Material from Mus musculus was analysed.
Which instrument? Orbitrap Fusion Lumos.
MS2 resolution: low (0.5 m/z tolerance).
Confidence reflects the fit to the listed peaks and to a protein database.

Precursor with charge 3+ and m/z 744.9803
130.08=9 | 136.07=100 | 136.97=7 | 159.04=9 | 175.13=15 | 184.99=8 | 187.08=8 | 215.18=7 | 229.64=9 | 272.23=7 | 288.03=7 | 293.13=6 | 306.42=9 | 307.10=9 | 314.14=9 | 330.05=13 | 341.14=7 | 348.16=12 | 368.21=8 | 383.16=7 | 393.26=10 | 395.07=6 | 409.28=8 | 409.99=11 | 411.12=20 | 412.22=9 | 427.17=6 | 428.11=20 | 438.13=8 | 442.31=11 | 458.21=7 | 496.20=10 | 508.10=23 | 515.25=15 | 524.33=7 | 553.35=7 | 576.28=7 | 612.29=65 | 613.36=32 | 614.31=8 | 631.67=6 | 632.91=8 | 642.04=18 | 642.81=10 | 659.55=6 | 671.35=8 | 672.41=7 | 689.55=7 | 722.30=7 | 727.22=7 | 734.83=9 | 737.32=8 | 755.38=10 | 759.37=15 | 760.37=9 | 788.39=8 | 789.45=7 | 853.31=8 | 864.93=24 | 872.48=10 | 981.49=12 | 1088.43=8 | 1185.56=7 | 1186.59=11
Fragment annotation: 175.13 y1 +R; 458.21 y4 +PGE; 229.64 y4^2+; 515.25 y5 +G; 612.29 y6 +P; 759.37 y7 +F; 872.48 y8 +L; 1088.43 y10 +SE; 1185.56 y11 +P; 642.04 y12^2+ +P; 395.07 b4-H3PO4; 853.31 b10-H3PO4; 524.33 b12-H3PO4^2+; 613.36 y6 isotope; 760.37 y7 isotope
Match: S[Phospho]TGS[Phospho]ASTAGAPPSELFPGPGER
Reliability: very weak
Alternative assignments: S[Phospho]T[Phospho]GSASTAGAPPSELFPGPGER (very weak); ST[Phospho]GS[Phospho]ASTAGAPPSELFPGPGER (very weak); S[Phospho]TGSAS[Phospho]TAGAPPSELFPGPGER (very weak)
Neutral mass: 2231.919 Da